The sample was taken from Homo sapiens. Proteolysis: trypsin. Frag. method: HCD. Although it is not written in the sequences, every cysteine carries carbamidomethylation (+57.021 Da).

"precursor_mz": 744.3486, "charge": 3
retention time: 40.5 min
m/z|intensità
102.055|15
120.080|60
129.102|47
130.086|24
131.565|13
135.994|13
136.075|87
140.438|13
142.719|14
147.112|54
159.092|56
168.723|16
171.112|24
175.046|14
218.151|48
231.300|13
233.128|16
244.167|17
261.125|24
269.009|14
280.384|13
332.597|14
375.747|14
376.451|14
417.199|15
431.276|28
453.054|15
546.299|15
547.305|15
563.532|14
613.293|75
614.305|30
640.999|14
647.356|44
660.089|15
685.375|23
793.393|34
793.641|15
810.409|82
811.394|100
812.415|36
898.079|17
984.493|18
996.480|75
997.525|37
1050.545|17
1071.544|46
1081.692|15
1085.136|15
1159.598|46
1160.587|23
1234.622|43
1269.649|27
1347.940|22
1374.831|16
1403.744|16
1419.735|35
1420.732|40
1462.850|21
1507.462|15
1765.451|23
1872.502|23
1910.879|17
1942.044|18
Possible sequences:
#1 [+43.0058]-REGIDPTPYYWYTDQRK (prob. 90%)
Precursor error: -9.1 ppm
Backbone bonds with an ion: 6 of 16
Source protein: Asparagine--tRNA ligase, cytoplasmic (NARS1, O43776)
Taxon: Homo sapiens
Measured neutral mass: 2230.024 Da
Order not shown by the fragments: R1-Y10, Q15-R16
Annotation: 147.11 y1, 431.28 y3, 546.30 y4, 647.36 y5, 810.41 y6, 996.48 y7, 129.10 y1-H2O, 130.09 y1-NH3, 793.39 y6-NH3, 102.06 Imm-E, 136.08 Imm-Y, 159.09 Imm-W